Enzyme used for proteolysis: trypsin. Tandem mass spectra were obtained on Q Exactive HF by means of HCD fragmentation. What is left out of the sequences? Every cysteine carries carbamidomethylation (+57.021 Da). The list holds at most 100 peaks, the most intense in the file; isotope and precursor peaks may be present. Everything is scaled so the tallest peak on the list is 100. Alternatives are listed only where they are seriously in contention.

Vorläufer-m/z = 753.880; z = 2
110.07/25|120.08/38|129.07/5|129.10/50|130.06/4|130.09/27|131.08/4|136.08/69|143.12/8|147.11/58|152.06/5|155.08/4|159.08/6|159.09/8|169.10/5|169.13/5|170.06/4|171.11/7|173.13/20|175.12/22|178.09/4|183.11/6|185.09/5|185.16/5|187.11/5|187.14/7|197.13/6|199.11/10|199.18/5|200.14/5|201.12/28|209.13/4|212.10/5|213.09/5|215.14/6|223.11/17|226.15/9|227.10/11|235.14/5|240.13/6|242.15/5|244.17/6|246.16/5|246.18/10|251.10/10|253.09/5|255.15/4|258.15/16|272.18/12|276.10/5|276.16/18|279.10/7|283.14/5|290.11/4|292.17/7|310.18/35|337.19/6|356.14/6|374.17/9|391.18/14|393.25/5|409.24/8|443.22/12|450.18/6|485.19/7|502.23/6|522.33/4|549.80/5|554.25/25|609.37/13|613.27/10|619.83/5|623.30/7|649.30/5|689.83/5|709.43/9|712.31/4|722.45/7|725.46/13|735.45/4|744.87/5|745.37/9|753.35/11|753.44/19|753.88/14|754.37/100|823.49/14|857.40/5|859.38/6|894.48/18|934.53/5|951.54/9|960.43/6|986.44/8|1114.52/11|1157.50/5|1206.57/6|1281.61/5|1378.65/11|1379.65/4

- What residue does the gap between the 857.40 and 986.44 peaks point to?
  Here the gap is 129.04, a match for glutamate (E) with its residue mass of 129.04.

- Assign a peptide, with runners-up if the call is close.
  KPEEEPFEQFVK (confidence 0.99)

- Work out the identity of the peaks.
  120.08 (imm. F), 129.10 (y1-18), 130.09 (y1-17), 147.11 (y1), 209.13 (b2-17), 226.15 (b2), 246.18 (y2), 337.19 (b3-18), 356.14 (int PEE), 374.17 (int EPF), 393.25 (y3), 502.23 (int PFEQ), 613.27 (b5), 649.30 (int PFEQF), 689.83 (y11^2), 744.87 (precursor-18^2), 745.37 (precursor-17^2), 753.88 (precursor^2), 857.40 (b7), 894.48 (y7), 986.44 (b8), 1114.52 (b9), 1281.61 (y10), 1378.65 (y11), 1379.65 (y11 M+1)

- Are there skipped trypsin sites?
  Missed cleavages: none.